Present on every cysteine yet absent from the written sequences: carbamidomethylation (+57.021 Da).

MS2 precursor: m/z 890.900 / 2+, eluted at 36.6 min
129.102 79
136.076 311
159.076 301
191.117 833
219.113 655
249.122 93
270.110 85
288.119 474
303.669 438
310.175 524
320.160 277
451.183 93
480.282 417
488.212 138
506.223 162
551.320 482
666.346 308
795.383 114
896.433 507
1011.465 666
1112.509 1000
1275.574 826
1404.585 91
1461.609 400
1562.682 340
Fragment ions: 310.18 is y2 +YK; 480.28 is y4 +GI; 551.32 is y5 +A; 666.35 is y6 +D; 795.38 is y7 +E; 896.43 is y8 +T; 1011.47 is y9 +D; 1112.51 is y10 +T; 1275.57 is y11 +Y; 1562.68 is y14 +TGE; 219.11 is b2 +AF; 320.16 is b3 +T; 506.22 is b5 +GE; 129.10 is y1-H2O; 488.21 is b5-H2O; 191.12 is a2; 159.08 is int(TG); 249.12 is int(FT); 270.11 is int(TGE-H2O); 288.12 is int(TGE); 451.18 is int(TGEY); 136.08 is imm Y
Peptide: AFTGEYTDTEDAGIYK (confident)
Mods: none | Chemical formula: C79H113N17O30 | Theoretical neutral mass: 1779.7839 Da | Intensity explained: 90% | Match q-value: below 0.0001 | Order not fixed by the main ion series: A1-F2, G4-E5, G13-I14, Y15-K16

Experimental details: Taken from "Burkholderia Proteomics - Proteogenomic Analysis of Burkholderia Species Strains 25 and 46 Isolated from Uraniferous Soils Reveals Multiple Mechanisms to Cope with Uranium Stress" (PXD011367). The analysed material came from Burkholderia sp. H5.7(2011). Sample details: strain: SRS-46; genome: SAMN08567954; material: cells; treatment: untreated (no uranium); dose: 0 µM uranium; time: 1 day; medium: 4 M medium with 0.04% yeast extract. Digestion: trypsin. Instrument used: Q Exactive.